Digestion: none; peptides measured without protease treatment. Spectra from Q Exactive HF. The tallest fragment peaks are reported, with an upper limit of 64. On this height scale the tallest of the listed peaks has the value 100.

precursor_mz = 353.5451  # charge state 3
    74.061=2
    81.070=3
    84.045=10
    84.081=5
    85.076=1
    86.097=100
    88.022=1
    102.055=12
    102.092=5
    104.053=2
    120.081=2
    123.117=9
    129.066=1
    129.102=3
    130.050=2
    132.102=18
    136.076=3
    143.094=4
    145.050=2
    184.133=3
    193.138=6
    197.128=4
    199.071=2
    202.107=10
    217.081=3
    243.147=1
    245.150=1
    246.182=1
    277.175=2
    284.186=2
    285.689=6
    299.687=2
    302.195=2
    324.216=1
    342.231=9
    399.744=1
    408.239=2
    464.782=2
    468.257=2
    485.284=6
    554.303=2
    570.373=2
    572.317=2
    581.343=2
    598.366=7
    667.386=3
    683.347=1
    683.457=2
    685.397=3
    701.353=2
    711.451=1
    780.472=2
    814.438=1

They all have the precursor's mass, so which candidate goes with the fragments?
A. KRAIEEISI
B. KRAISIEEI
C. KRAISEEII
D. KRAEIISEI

Candidate D: KRAEIISEI.

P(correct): 0.99
Identified fragments: 132.10: y1 | 485.28: b4 | 243.15: b4^2 | 598.37: b5 | 299.69: b5^2 | 711.45: b6 | 399.74: b7^2 | 468.26: b4-NH3 | 581.34: b5-NH3 | 780.47: b7-H2O | 570.37: a5 | 683.46: a6 | 199.07: SE-H2O internal | 217.08: SE internal | 84.05: E-H2O immonium | 84.08: K-NH3 immonium | 86.10: L/I immonium | 102.06: E immonium